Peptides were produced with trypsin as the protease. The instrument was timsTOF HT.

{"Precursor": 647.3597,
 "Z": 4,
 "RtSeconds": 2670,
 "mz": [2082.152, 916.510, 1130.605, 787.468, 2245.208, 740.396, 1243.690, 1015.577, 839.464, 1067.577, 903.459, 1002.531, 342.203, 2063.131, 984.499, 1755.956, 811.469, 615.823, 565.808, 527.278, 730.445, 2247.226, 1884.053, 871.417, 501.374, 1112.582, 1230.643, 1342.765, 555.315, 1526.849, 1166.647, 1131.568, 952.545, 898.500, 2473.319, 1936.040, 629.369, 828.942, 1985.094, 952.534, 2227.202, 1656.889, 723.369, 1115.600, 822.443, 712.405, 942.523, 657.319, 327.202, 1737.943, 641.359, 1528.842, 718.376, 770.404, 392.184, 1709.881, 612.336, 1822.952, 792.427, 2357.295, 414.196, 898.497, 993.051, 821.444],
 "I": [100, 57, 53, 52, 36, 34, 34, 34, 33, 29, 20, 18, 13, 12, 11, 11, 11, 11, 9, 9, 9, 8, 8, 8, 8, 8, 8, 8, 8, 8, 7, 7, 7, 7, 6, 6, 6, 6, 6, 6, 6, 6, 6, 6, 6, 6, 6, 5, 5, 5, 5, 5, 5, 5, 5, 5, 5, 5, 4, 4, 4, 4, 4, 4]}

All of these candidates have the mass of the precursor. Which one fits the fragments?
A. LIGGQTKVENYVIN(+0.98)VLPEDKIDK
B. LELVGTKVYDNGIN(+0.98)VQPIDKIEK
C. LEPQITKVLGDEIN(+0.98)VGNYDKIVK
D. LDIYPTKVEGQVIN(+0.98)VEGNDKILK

LDIYPTKVEGQVIN(+0.98)VEGNDKILK, listed as D.

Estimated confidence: 99%
Annotated peaks: 501.374 y4, 730.445 y6, 787.468 y7, 916.510 y8, 1015.577 y9, 1130.605 y10, 565.808 y10++, 1243.690 y11, 1342.765 y12, 1656.889 y15, 828.942 y15++, 1755.956 y16, 1884.053 y17, 942.523 y17++, 1985.094 y18, 993.051 y18++, 2082.152 y19, 2245.208 y20, 2473.319 y22, 342.203 b3, 898.500 y8-H2O, 1112.582 y10-H2O, 1737.943 y16-H2O, 2227.202 y20-H2O, 327.202 PTK internal, 392.184 DIY internal, 414.196 VEGQ internal, 555.315 PTKVE internal, 612.336 PTKVEG internal